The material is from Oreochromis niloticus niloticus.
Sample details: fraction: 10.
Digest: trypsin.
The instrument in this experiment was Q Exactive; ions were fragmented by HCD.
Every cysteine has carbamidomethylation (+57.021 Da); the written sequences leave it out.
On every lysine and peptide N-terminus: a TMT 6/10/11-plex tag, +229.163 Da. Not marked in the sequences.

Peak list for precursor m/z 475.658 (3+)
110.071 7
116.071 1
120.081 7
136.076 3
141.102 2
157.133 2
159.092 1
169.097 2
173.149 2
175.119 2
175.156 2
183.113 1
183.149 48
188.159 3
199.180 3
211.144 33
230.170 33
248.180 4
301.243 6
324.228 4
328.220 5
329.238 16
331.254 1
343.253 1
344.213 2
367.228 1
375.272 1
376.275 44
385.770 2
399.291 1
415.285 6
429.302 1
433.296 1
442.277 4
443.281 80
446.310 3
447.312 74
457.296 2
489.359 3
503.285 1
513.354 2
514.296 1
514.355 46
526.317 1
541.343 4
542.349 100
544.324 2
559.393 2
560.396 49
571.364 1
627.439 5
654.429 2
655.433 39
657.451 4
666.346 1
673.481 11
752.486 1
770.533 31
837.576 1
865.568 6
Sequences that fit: {"VNVIPLIAK": "near certain"}
Modified residues: only the fixed ones | Molecular formula: C62[13C]8H123N13[15N]2O15 | Theoretical neutral mass: 1423.9532 Da | Intensity explained: 88% | Bonds covered: 8 of 8 | Precursor neutral mass: 1423.952 Da | Order not fixed by the main ion series: none
Assigned peaks: b3 542.349; b2 443.281; y2 447.312; y3 560.396; internal IP-CO 183.149; a3 514.355; y1 376.275; b4 655.433; intact tag 230.170; internal IP 211.144; y5 770.533; b1 329.238; y4 673.481; a1 301.243; b6 865.568; a2 415.285; a4 627.439; internal IPL 324.228; y5^2 385.770; y2-H2O 429.302; b5 752.486; a6 837.576